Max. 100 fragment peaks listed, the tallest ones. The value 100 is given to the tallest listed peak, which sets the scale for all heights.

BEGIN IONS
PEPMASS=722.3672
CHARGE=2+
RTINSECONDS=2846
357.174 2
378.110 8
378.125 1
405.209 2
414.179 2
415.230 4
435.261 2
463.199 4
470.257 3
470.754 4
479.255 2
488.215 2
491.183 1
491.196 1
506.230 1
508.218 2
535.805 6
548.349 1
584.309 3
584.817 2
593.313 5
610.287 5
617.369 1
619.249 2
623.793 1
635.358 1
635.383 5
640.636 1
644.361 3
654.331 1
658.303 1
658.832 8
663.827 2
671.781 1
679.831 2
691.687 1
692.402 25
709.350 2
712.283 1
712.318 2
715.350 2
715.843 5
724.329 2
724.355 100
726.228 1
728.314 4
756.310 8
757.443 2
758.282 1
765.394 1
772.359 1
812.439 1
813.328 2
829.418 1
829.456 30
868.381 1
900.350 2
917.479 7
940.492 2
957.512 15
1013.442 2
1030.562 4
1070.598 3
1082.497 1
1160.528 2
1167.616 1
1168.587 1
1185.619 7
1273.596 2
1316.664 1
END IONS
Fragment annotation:
- y_5, 644.361
- y_6 +L, 757.443
- y_7 +C(cam), 917.479
- y_8 +L, 1030.562
- y_9 +H, 1167.616
- y_9^2+, 584.309
- b_3 +FEH, 414.179
Top hit: FEHLC(cam)LLQEVR, 70%
Precursor neutral mass: 1442.720 Da

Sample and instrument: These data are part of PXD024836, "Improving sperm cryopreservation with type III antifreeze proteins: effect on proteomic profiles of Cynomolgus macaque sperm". Protease: trypsin. Analysis was carried out on timsTOF Pro.